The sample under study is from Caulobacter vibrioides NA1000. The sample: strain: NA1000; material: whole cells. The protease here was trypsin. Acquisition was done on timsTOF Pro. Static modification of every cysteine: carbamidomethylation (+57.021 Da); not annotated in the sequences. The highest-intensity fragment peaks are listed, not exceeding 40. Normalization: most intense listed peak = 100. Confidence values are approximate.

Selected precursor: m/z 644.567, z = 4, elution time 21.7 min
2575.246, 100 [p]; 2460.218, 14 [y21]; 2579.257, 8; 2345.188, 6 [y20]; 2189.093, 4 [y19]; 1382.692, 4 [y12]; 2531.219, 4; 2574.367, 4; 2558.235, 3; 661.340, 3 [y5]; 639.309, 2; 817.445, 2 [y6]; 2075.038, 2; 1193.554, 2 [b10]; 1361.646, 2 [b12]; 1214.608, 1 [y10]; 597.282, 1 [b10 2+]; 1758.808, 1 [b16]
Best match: DDRPSTTTYRPAPQGDRPFNQR
Conf.: fairly high, 90%
Molecular formula: C108H167N37O37 | Calculated mass: 2574.2324 Da | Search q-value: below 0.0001 | Source protein: Translation initiation factor IF-2 (infB, Q9AC25) | Species: Caulobacter vibrioides | Precursor neutral mass: 2574.239 Da | Order taken from the database: P4-R10, P11-A12, P13-D16, P18-R22